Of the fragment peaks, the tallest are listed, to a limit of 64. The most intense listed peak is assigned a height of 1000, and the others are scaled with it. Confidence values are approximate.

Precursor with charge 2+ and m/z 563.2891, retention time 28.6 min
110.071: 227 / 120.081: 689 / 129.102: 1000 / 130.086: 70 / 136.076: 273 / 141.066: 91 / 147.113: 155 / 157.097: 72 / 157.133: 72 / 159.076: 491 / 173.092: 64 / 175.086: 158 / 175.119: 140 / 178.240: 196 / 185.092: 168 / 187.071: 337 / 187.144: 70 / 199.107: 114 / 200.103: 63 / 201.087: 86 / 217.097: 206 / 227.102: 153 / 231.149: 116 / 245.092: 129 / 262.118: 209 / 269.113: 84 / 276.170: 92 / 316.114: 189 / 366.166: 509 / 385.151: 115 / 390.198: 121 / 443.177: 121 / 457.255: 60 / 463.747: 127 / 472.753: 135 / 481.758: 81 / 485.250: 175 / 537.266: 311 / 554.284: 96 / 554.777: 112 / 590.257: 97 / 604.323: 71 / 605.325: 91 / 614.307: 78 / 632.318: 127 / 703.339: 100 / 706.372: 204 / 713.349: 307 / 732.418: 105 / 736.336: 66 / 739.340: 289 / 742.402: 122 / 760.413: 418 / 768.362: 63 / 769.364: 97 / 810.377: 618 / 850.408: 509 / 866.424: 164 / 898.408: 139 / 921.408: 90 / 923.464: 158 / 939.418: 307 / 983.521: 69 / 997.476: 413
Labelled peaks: 269.113 (y2 +SY) | 366.166 (y3 +P) | 590.257 (y5 +SH) | 703.339 (y6 +L) | 850.408 (y7 +F) | 997.476 (y8 +F) | 276.170 (b2 +KF) | 760.413 (b6) | 472.753 (b8^2 +PS) | 742.402 (b6-18) | 463.747 (b8-18^2) | 732.418 (a6) | 554.284 (prec-18^2) | 554.777 (prec-17^2) | 485.250 (internal FLSH) | 110.071 (H immonium) | 120.081 (F immonium) | 136.076 (Y immonium)
Interpretation: KFFLSHPSY
Posterior probability: 99%
Molecular formula: C56H76N12O13; Calculated monoisotopic mass: 1124.5655 Da; Intensity explained: 35%; Bond coverage: 7 of 8; Protein match: Dynamin-1 (DNM1, Q05193); Species: Homo sapiens; Cleavage: one end was not made by the enzyme

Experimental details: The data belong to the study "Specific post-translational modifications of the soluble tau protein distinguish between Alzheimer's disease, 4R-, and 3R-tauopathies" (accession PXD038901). Sample organism: Homo sapiens. The sample: material: post mortem brain cortex. The peptides come from proteins digested with trypsin. The peptide ions were fragmented by HCD; the mass spectrometer was Orbitrap Fusion Lumos.